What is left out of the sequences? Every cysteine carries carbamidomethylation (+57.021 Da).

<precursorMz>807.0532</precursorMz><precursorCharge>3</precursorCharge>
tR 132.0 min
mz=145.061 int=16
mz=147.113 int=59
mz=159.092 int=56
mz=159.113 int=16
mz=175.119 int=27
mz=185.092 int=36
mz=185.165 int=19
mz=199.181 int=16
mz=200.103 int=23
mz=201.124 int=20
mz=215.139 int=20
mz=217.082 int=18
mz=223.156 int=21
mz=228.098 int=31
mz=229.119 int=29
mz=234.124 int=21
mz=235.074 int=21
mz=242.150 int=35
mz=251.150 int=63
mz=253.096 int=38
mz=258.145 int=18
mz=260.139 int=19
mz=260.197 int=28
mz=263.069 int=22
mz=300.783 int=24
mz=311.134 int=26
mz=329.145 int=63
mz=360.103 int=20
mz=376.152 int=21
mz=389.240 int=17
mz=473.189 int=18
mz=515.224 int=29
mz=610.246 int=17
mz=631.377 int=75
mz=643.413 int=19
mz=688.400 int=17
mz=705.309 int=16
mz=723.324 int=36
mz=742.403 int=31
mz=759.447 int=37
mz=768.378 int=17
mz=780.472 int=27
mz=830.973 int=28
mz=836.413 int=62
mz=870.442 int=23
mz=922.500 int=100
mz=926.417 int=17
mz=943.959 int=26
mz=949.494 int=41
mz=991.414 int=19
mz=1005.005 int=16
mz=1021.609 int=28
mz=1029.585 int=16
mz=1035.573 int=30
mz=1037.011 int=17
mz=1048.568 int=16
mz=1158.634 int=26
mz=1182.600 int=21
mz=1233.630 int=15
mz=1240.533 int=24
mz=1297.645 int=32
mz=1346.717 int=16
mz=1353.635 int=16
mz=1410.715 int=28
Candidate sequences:
  SGTTWM(+15.99)SEILDM(+15.99)IYQGGKLEK 0.99
Formula: C105H167N25O36S2
Theoretical neutral mass: 2418.1447 Da
Intensity explained: 49%
Bond coverage: 13 of 20
Protein match: Sulfotransferase 1A1 (Sult1a1, P17988)
Species: Rattus norvegicus
Neutral mass: 2418.138 Da
Peak annotations: 145.061 b2+ | 147.113 y1+ | 159.092 imm(W) | 201.124 internal LD-CO | 217.082 internal SE | 228.098 b3-H2O+ | 229.119 internal LD | 235.074 internal M(+15.99)S | 258.145 y2-H2O+ | 263.069 internal DM(+15.99) | 329.145 b4-H2O+ | 376.152 internal LDM(+15.99) | 389.240 y3+ | 515.224 b5-H2O+ | 631.377 y6+ | 742.403 y7-NH3+ | 759.447 y7+ | 870.442 y15++ | 922.500 y8+ | 943.959 y16++ | 991.414 b9-H2O+ | 1005.005 y17-CH4SO++ | 1035.573 y9+ | 1037.011 y17++ | 1182.600 y10+ | 1297.645 y11+ | 1410.715 y12+
Probably mixed in: LHDEDLLLVEGM(+15.99)SVPKDEAVGALHLIQAAK, 4+, precursor 807.68. Ions: 251.150 b2+ | 610.246 b5+ | 643.413 y6+ | 780.472 y7+ | 836.413 b7+ | 949.494 b8+ | 1021.609 y10+ | 1048.568 b9+

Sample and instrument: The analysed material came from Rattus norvegicus. Sample conditions: strain: Sprague-Dawley; material: liver; treatment: none (standard diet alone); dose: 0 mg/kg body weight; medium: standard diet; time: 12 weeks. enzyme=trypsin. Instrument = Q Exactive; fragmentation = HCD.